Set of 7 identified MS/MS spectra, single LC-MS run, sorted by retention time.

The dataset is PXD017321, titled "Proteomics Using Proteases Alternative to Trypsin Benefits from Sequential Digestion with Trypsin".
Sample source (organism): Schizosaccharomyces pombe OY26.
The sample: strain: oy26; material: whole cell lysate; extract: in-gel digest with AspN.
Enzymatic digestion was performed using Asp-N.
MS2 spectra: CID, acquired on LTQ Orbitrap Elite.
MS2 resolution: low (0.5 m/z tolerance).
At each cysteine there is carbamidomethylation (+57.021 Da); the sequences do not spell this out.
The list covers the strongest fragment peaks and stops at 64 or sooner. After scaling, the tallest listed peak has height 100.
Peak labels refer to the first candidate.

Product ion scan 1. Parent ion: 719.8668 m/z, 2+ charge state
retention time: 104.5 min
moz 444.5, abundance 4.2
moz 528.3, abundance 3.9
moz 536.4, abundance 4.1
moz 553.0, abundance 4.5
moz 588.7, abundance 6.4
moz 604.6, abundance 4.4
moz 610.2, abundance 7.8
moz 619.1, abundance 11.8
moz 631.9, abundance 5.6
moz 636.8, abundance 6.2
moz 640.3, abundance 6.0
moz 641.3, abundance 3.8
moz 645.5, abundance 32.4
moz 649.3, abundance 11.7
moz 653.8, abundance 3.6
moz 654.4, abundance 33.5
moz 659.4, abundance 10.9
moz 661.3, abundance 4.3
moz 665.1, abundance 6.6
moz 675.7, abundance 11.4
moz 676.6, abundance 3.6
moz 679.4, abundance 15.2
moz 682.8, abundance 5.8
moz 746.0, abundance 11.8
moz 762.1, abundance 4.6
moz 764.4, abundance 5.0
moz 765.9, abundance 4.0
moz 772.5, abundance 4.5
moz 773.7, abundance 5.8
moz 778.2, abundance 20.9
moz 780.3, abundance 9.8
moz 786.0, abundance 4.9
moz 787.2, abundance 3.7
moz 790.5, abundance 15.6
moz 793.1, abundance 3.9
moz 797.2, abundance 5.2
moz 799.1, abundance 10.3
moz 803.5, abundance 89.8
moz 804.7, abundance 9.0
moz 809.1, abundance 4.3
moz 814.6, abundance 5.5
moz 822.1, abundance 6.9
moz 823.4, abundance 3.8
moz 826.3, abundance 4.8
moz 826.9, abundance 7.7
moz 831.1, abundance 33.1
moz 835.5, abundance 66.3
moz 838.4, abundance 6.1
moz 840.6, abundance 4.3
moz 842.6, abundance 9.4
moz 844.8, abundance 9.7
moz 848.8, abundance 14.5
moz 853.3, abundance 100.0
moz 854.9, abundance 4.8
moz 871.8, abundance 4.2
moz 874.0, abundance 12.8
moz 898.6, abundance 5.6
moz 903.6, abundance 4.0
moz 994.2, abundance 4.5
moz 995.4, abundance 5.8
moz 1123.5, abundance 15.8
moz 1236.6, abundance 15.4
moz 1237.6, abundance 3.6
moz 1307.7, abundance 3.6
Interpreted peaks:
ion	m/z
y6	659.4
y7 +M	790.5
y8 +L	903.6
b4	536.4
b5 +L	649.3
b6 +M	780.3
b8 +NT	995.4
b9 +K	1123.5
b10 +L	1236.6
b10^2	619.1
b11 +A	1307.7
b11^2	654.4
y5-NH3	528.3
y7-H2O	772.5
b10+i	1237.6
Best match: DYQELMNTKLAL 99%

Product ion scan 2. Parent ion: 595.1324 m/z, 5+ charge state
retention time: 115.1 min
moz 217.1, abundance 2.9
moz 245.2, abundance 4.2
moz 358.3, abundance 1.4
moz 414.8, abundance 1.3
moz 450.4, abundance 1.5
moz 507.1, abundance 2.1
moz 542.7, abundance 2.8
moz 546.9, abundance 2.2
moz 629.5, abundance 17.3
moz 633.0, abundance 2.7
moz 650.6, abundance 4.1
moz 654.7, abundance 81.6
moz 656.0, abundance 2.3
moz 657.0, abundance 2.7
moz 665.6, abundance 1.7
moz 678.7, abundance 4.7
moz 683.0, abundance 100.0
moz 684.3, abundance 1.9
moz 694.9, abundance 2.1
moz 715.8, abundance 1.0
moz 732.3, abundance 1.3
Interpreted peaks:
ion	m/z
y9^2	507.1
y10^2 +A	542.7
y17^3	633.0
b2 +DE	245.2
Best match: DEITYRLNALERLSTIALALGPERTR 90%

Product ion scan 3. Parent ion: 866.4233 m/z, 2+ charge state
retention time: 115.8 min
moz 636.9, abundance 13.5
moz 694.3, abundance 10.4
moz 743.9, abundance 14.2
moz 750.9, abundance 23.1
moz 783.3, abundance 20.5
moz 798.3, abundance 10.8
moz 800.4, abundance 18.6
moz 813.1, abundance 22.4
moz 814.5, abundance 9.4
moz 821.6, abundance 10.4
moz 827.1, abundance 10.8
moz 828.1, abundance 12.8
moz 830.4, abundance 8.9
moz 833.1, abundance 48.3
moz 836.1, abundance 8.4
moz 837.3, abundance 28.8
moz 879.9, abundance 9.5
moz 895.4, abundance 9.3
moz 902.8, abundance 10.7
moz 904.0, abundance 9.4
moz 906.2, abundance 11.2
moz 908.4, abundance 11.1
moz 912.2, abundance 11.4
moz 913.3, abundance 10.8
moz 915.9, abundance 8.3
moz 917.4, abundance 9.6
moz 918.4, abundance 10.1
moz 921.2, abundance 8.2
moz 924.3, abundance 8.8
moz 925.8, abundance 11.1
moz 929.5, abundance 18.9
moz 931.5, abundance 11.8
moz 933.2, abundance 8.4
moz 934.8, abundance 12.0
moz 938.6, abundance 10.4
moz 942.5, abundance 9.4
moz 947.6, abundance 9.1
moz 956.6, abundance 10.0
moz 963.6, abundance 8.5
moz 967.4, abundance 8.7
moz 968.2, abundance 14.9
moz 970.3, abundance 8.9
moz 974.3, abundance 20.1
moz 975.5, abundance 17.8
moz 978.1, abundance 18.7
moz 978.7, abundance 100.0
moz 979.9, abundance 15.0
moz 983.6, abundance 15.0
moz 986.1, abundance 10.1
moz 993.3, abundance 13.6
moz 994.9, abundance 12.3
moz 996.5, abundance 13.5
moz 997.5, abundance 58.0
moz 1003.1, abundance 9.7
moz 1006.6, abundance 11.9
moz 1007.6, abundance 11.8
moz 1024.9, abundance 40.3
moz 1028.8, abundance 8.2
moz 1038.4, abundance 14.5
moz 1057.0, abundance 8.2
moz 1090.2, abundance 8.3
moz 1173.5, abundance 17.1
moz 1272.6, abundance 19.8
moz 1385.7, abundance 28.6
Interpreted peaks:
ion	m/z
b7	833.1
b10 +KVI	1173.5
b11 +V	1272.6
b12 +I	1385.7
Best match: DEGETDWKVIVIDVN 90%

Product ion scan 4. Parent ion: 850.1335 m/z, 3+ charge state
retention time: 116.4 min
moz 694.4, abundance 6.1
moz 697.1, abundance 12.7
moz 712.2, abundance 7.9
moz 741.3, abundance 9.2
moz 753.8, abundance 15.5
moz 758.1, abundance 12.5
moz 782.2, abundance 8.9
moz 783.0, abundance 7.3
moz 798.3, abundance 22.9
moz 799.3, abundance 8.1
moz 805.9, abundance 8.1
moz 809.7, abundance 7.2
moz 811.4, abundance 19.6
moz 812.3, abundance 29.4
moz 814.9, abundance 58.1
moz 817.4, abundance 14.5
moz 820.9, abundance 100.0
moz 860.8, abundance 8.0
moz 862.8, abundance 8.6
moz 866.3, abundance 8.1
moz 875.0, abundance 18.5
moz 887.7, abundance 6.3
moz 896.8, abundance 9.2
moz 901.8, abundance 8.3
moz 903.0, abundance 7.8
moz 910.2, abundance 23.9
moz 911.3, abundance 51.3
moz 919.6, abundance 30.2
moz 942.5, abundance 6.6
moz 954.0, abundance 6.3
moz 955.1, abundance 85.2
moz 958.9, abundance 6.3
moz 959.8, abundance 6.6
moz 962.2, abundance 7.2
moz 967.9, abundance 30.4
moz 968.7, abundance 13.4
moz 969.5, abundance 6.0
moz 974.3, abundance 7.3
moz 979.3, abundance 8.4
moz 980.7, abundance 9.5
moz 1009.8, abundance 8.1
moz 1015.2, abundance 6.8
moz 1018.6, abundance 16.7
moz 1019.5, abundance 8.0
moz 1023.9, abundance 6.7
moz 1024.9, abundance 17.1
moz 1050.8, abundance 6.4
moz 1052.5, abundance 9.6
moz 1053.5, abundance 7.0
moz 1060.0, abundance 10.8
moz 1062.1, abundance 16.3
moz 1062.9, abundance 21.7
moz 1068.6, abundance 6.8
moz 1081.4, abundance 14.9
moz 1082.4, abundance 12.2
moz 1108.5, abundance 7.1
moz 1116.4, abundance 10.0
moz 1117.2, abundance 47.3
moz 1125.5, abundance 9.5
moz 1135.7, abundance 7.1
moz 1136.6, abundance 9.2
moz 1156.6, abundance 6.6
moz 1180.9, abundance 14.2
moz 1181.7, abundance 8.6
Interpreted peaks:
ion	m/z
y12	1156.6
y15^2 +PAR	741.3
y16^2 +N	798.3
y17^2 +E	862.8
y20^2 +KAL	1018.6
y21^2 +S	1062.1
y22^2 +F	1135.7
b6	712.2
b9 +LEN	1068.6
b12^2 +PAR	697.1
b16^2	911.3
b17^2 +I	967.9
b19^2 +LG	1052.5
b20^2 +G	1081.4
b22^2 +AK	1180.9
b23^3 +V	820.9
b6-H2O	694.4
Best match: DYFSKALENPARPFLAILGGAKVA 99%

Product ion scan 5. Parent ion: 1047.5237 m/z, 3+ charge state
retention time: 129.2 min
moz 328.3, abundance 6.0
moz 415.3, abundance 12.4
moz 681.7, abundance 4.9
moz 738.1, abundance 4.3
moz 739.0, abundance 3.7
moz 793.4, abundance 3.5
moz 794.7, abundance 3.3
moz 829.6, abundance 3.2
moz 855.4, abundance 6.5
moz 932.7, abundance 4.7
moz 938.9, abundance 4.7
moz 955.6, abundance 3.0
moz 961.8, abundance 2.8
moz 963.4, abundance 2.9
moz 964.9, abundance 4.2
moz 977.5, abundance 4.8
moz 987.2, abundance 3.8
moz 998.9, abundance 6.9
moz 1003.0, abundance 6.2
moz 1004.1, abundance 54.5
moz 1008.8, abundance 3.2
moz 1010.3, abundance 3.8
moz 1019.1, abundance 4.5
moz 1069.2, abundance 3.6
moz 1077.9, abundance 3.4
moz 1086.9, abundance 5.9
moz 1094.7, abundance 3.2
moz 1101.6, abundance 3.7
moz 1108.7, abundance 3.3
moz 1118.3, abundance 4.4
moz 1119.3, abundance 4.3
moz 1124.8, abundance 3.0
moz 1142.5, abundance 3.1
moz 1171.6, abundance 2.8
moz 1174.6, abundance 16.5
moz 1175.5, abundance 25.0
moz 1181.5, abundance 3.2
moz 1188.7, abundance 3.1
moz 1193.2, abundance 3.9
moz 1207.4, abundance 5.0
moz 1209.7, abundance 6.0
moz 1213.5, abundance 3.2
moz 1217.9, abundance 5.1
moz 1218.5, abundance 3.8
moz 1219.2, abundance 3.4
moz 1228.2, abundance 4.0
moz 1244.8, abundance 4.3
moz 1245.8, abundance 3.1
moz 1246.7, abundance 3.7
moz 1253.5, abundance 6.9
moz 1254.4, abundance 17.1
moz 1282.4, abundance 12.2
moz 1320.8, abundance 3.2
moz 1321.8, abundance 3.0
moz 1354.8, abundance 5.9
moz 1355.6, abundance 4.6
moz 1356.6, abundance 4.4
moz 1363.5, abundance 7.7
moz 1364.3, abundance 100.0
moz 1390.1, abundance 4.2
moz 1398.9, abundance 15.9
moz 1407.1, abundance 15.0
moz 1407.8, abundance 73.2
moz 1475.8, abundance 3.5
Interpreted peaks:
ion	m/z
y3 +PVL	328.3
y4 +S	415.3
y8	793.4
y12	1188.7
b9	963.4
b14	1475.8
b22^2	1174.6
b25^2 +SAG	1282.4
b27^2 +YS	1407.1
y12-NH3	1171.6
Best match: DPPMGCASFTAQVIILNHPGQISAGYSPVL 90%

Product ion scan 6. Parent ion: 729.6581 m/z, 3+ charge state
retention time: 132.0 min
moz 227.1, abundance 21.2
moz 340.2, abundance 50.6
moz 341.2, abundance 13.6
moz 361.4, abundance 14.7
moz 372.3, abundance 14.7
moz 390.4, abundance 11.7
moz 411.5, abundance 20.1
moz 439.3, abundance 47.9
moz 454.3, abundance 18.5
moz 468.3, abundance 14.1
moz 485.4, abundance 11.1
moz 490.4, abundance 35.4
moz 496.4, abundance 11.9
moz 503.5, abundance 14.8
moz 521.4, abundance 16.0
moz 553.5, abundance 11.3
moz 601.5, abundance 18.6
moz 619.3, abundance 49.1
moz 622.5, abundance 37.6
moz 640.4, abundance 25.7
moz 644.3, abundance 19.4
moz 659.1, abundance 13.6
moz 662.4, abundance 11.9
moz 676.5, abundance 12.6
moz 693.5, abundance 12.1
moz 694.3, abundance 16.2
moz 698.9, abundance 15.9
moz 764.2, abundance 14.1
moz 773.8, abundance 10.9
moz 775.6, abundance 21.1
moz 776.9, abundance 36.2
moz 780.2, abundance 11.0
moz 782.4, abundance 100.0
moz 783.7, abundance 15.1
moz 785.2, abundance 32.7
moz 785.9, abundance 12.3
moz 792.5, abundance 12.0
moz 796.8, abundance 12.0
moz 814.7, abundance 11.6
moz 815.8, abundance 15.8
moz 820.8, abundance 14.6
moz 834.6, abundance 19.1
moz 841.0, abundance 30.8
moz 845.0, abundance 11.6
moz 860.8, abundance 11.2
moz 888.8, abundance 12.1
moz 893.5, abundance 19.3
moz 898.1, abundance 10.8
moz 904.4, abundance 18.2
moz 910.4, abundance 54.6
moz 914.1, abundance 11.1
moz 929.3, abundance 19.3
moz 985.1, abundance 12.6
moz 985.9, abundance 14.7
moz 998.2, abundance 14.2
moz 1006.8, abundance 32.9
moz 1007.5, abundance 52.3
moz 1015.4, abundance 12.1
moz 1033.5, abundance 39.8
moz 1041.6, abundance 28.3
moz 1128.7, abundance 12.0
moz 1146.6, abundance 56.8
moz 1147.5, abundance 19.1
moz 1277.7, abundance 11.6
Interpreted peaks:
ion	m/z
y3 +GER	361.4
y5 +EE	619.3
y6 +Y	782.4
y7 +Q	910.4
y8 +M	1041.6
y8^2	521.4
y15^2	929.3
y16^2 +L	985.9
b6	662.4
b7 +L	775.6
b8 +E	904.4
b9 +E	1033.5
b10 +L	1146.6
b11 +M	1277.7
b13^2 +QY	785.2
b15^2 +EE	914.1
b17^2 +GE	1006.8
b6-H2O	644.3
b17-H2O^2	998.2
y4 or b4	490.4
b10+i	1147.5
Best match: DTLCATLEELMQYEEGER 99%

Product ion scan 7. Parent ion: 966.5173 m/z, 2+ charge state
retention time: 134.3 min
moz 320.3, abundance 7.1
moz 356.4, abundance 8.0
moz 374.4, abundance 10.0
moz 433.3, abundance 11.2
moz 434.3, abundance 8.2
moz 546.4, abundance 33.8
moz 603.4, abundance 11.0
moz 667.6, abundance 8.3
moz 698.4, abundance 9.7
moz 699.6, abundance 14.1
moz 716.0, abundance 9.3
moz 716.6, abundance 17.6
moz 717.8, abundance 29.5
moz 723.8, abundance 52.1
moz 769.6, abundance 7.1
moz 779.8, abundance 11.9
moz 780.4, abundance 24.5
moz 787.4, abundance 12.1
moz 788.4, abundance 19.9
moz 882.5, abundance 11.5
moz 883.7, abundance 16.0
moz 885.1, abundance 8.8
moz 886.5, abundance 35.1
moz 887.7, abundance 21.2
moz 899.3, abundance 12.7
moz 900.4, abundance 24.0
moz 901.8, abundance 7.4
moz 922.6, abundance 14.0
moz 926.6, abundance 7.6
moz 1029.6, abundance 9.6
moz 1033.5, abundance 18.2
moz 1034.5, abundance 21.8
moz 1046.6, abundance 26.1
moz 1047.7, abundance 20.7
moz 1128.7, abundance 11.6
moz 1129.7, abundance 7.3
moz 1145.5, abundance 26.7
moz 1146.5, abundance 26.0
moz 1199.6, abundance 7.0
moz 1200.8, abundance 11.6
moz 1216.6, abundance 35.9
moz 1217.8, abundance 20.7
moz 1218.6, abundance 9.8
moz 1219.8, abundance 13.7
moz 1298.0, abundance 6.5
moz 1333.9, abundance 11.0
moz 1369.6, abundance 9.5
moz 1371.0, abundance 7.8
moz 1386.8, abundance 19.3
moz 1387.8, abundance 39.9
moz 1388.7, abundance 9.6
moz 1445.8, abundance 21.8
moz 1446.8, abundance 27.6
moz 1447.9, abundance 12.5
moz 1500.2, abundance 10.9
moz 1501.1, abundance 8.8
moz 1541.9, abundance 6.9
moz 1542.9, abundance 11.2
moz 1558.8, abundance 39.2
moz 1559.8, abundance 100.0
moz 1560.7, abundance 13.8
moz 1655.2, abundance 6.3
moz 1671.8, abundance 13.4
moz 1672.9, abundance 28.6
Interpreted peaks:
ion	m/z
y4	374.4
y9	899.3
y10 +M[Oxidation]	1046.6
y11 +V	1145.5
y12 +A	1216.6
y14 +GL	1386.8
b3 +DFG	320.3
b4 +L	433.3
b5 +I	546.4
b6 +G	603.4
b7 +L	716.6
b8 +A	787.4
b9 +V	886.5
b10 +M[Oxidation]	1033.5
b14	1445.8
b15 +I	1558.8
b16 +L	1671.8
y4-H2O	356.4
y9-NH3	882.5
y10-NH3	1029.6
y11-NH3	1128.7
y12-NH3	1199.6
b7-H2O	698.4
b8-H2O	769.6
b12-H2O	1200.8
b15-NH3	1541.9
b9+i	887.7
y10+i	1047.7
y11-NH3+i	1129.7
y12+i	1217.8
Best match: DFGLIGLAVM[Oxidation]GQNLILNGA 99%